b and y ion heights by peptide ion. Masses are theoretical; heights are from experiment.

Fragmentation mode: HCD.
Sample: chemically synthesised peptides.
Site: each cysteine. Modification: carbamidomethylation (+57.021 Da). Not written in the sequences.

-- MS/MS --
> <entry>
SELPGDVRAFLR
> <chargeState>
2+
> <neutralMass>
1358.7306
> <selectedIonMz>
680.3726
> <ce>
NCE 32
| ProductMz | height % | assignment |
| :-: | :-: | :-: |
| 175.119 | 41 | y1 |
| 217.082 | 27 | b2 |
| 288.203 | 4 | y2 |
| 381.243 | 100 | y6²⁺ |
| 506.309 | 4 | y4 |
| 515.793 | 33 | y9²⁺ |
| 572.335 | 60 | y10²⁺ |
| 1030.579 | 5 | y9 |
| 1185.626 | 5 | b11 |

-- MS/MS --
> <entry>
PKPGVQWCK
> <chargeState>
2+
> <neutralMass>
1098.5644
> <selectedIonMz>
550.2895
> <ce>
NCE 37
| ProductMz | height % | assignment |
| :-: | :-: | :-: |
| 147.113 | 22 | y1 |
| 226.155 | 49 | b2 |
| 307.143 | 19 | y2 |
| 323.208 | 1 | b3 |
| 380.229 | 2 | b4 |
| 437.716 | 25 | y7²⁺ |
| 493.223 | 28 | y3 |
| 501.763 | 4 | y8²⁺ |
| 621.281 | 9 | y4 |
| 777.371 | 22 | y6 |
| 874.424 | 100 | y7 |
| 1002.519 | 2 | y8 |

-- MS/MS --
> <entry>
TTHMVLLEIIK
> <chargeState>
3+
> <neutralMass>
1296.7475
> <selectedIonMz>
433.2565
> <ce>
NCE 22
| ProductMz | height % | assignment |
| :-: | :-: | :-: |
| 147.113 | 19 | y1 |
| 187.144 | 3 | y3²⁺ |
| 203.103 | 2 | b2 |
| 236.105 | 3 | b4²⁺ |
| 251.665 | 1 | y4²⁺ |
| 260.197 | 15 | y2 |
| 285.639 | 14 | b5²⁺ |
| 308.207 | 24 | y5²⁺ |
| 340.162 | 9 | b3 |
| 342.181 | 15 | b6²⁺ |
| 364.749 | 15 | y6²⁺ |
| 373.281 | 28 | y3 |
| 398.723 | 8 | b7²⁺ |
| 463.244 | 3 | b8²⁺ |
| 471.202 | 24 | b4 |
| 502.324 | 97 | y4 |
| 548.333 | 11 | y9²⁺ |
| 570.270 | 75 | b5 |
| 598.857 | 25 | y10²⁺ |
| 615.408 | 100 | y5 |
| 683.354 | 66 | b6 |
| 728.492 | 35 | y6 |
| 796.439 | 7 | b7 |
| 827.560 | 5 | y7 |
| 925.481 | 6 | b8 |
| 958.601 | 3 | y8 |
| 1038.565 | 2 | b9 |

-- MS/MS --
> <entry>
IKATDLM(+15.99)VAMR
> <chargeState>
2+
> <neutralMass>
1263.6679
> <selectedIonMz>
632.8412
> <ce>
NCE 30
| ProductMz | height % | assignment |
| :-: | :-: | :-: |
| 175.119 | 11 | y1 |
| 242.186 | 24 | b2 |
| 313.223 | 10 | b3 |
| 377.197 | 8 | y3 |
| 476.265 | 2 | y4 |
| 529.298 | 3 | b5 |
| 576.299 | 63 | y10²⁺ |
| 623.300 | 12 | y5 |
| 736.384 | 16 | y6 |
| 851.411 | 12 | y7 |
| 952.459 | 35 | y8 |
| 1023.496 | 100 | y9 |
| 1151.591 | 2 | y10 |

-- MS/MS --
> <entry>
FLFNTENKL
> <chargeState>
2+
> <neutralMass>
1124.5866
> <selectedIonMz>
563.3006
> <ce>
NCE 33
| ProductMz | height % | assignment |
| :-: | :-: | :-: |
| 132.102 | 4 | y1 |
| 260.197 | 15 | y2 |
| 261.160 | 67 | b2 |
| 374.240 | 27 | y3 |
| 408.228 | 4 | b3 |
| 433.224 | 1 | y7²⁺ |
| 503.282 | 10 | y4 |
| 604.330 | 26 | y5 |
| 623.319 | 1 | b5 |
| 718.373 | 42 | y6 |
| 752.361 | 5 | b6 |
| 865.441 | 100 | y7 |
| 978.525 | 18 | y8 |

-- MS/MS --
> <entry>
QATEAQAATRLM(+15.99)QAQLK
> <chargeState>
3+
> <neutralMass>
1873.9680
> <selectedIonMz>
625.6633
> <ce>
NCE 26
| ProductMz | height % | assignment |
| :-: | :-: | :-: |
| 147.113 | 10 | y1 |
| 200.103 | 24 | b2 |
| 260.197 | 4 | y2 |
| 301.151 | 2 | b3 |
| 501.230 | 4 | b5 |
| 502.289 | 3 | y8²⁺ |
| 552.813 | 24 | y9²⁺ |
| 588.332 | 46 | y10²⁺ |
| 623.850 | 96 | y11²⁺ |
| 687.880 | 93 | y12²⁺ |
| 723.398 | 100 | y13²⁺ |
| 787.920 | 38 | y14²⁺ |
| 838.443 | 86 | y15²⁺ |
| 873.962 | 16 | y16²⁺ |

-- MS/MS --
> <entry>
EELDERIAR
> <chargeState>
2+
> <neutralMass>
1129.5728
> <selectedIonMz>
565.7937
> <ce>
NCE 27
| ProductMz | height % | assignment |
| :-: | :-: | :-: |
| 175.119 | 19 | y1 |
| 246.156 | 4 | y2 |
| 258.174 | 11 | y4²⁺ |
| 259.092 | 8 | b2 |
| 322.696 | 100 | y5²⁺ |
| 359.240 | 5 | y3 |
| 380.209 | 5 | y6²⁺ |
| 436.751 | 36 | y7²⁺ |
| 487.203 | 2 | b4 |
| 501.272 | 27 | y8²⁺ |
| 515.341 | 4 | y4 |
| 616.246 | 1 | b5 |
| 644.384 | 4 | y5 |
| 759.411 | 1 | y6 |
| 772.347 | 2 | b6 |
| 872.495 | 1 | y7 |
| 885.431 | 2 | b7 |
| 956.468 | 13 | b8 |

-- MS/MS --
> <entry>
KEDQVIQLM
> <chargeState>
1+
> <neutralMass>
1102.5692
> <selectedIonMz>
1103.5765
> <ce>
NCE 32
| ProductMz | height % | assignment |
| :-: | :-: | :-: |
| 258.145 | 15 | b2 |
| 373.172 | 15 | b3 |
| 501.230 | 24 | b4 |
| 600.299 | 96 | b5 |
| 713.383 | 100 | b6 |
| 841.441 | 62 | b7 |
| 954.525 | 48 | b8 |

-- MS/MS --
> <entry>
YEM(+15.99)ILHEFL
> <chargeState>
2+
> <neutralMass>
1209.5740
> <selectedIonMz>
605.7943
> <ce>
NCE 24
| ProductMz | height % | assignment |
| :-: | :-: | :-: |
| 132.102 | 45 | y1 |
| 279.170 | 31 | y2 |
| 293.113 | 64 | b2 |
| 440.149 | 36 | b3 |
| 466.713 | 66 | b7²⁺ |
| 524.263 | 15 | y8²⁺ |
| 540.247 | 54 | b8²⁺ |
| 545.272 | 35 | y4 |
| 658.356 | 31 | y5 |
| 771.440 | 29 | y6 |
| 803.376 | 20 | b6 |
| 918.475 | 100 | y7 |
| 932.418 | 51 | b7 |
| 1047.518 | 24 | y8 |
| 1079.487 | 36 | b8 |

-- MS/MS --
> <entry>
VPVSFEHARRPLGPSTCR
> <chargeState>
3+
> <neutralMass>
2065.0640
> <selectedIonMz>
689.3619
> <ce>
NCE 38
| ProductMz | height % | assignment |
| :-: | :-: | :-: |
| 175.119 | 100 | y1 |
| 197.128 | 80 | b2 |
| 530.297 | 14 | b5 |
| 620.282 | 17 | y5 |
| 677.304 | 30 | y6 |
| 704.373 | 18 | y12²⁺ |
| 842.428 | 18 | y14²⁺ |
| 885.944 | 20 | y15²⁺ |
| 887.440 | 70 | y8 |